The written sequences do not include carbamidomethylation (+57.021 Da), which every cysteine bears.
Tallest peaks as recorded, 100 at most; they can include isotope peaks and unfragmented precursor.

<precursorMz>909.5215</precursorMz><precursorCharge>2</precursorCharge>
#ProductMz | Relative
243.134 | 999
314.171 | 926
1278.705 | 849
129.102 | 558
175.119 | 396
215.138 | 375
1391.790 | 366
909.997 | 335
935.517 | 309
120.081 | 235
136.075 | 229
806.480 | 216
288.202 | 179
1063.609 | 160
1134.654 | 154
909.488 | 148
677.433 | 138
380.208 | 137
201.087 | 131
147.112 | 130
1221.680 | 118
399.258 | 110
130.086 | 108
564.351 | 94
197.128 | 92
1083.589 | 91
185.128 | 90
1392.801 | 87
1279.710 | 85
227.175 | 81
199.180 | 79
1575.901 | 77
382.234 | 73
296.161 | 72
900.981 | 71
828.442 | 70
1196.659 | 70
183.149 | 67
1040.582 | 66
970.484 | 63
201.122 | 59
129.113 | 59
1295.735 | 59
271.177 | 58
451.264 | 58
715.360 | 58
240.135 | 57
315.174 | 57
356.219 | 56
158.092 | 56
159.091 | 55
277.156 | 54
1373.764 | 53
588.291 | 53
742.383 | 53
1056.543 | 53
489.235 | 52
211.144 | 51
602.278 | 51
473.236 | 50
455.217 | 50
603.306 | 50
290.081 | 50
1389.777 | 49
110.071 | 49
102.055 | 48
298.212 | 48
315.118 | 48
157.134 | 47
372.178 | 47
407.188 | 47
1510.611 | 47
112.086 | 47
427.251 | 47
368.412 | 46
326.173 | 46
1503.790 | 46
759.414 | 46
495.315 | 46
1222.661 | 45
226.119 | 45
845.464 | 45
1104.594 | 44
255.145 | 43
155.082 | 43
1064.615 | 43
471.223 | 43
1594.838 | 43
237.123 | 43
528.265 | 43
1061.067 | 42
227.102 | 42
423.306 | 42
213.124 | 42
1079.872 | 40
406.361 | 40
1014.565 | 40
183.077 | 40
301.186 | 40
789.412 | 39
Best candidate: LEALLGSAKEEILYLR [confident, 99%]
Modifications: none | Monoisotopic mass: 1817.0299 Da | Precursor mass error: -0.8 ppm | Matched intensity: 62% | Backbone bonds with an ion: 14 of 15 | Measured neutral mass: 1817.028 Da
Ion assignments: 102.055 is immonium E; 112.086 is immonium R-NH3; 129.113 is immonium R; 136.075 is immonium Y; 157.134 is int. AL-CO; 158.092 is y1-NH3; 175.119 is y1; 183.077 is int. EA-H2O; 185.128 is int. AL; 199.180 is int. LL-CO; 201.087 is int. EA; 215.138 is a2; 227.175 is int. LL; 243.134 is b2; 271.177 is y2-NH3; 277.156 is int. LY; 288.202 is y2; 296.161 is b3-H2O; 298.212 is int. ALL; 314.171 is b3; 315.174 is b3 M+1; 356.219 is int. EIL; 372.178 is int. EEI; 399.258 is a4; 427.251 is b4; 451.264 is y3; 564.351 is y4; 677.433 is y5; 806.480 is y6; 935.517 is y7; 1063.609 is y8; 1064.615 is y8 M+1; 1134.654 is y9; 1221.680 is y10; 1278.705 is y11; 1279.710 is y11 M+1; 1373.764 is y12-H2O; 1391.790 is y12; 1392.801 is y12 M+1; 1575.901 is y14

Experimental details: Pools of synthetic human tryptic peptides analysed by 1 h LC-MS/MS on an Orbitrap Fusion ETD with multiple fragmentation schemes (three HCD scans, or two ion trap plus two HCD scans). Conditions of this sample: run type: standard. Spectra were acquired by HCD fragmentation. Source: synthetic peptides.